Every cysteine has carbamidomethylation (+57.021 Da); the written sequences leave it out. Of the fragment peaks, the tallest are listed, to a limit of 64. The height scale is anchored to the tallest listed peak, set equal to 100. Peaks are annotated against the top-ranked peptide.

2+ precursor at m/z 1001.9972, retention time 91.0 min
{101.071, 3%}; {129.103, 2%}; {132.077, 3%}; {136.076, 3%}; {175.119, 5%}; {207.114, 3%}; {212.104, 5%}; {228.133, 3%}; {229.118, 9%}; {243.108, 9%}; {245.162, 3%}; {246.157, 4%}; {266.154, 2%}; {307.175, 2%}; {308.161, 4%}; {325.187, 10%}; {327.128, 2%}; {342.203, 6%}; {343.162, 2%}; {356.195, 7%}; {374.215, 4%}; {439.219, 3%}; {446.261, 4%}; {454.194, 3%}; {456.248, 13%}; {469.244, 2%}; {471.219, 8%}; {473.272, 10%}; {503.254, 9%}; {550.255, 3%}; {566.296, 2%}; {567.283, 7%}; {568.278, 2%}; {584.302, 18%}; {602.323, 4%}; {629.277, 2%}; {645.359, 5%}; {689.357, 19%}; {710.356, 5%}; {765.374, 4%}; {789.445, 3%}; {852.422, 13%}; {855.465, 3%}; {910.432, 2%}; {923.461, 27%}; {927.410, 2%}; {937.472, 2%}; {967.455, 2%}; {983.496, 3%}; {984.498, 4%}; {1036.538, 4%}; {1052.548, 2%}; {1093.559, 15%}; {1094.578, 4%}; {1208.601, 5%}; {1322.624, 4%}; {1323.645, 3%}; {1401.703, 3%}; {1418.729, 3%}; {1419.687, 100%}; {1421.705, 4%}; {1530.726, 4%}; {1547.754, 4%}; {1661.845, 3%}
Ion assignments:
mz,ion
175.119,y1 +R
246.157,y2 +A
374.215,y3 +Q
503.254,y4 +E
602.323,y5 +V
689.357,y6 +S
852.422,y7 +Y
923.461,y8 +A
1036.538,y9 +I
1093.559,y10 +G
1208.601,y11 +N[Deamidated]
1322.624,y12 +N
1419.687,y13 +P
710.356,y13++
1547.754,y14 +Q
229.118,b2 +LD
342.203,b3 +L
456.248,b4 +N
584.302,b5 +Q
910.432,b8 +PNN[Deamidated]
967.455,b9 +G
1401.703,y13-H2O
1530.726,y14-NH3
765.374,y14-H2O++
439.219,b4-NH3
566.296,b5-H2O
567.283,b5-NH3
212.104,int(PN)
228.133,int(LN)
243.108,int(NQ)
327.128,int(PNN[Deamidated])
343.162,int(DLN)
356.195,int(LNQ)
471.219,int(DLNQ)
101.071,Imm-Q
136.076,Imm-Y
First choice: LDLNQPNN[Deamidated]GIAYSVEQAR, probability 99%
PTMs: deamidation on N8 | Precursor mass error: +2.1 ppm | Share of listed intensity explained: 78% | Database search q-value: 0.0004 | Observed mass: 2001.980 Da

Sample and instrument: Enzyme: trypsin. Fragmentation by HCD; spectra measured on Orbitrap Exploris 480.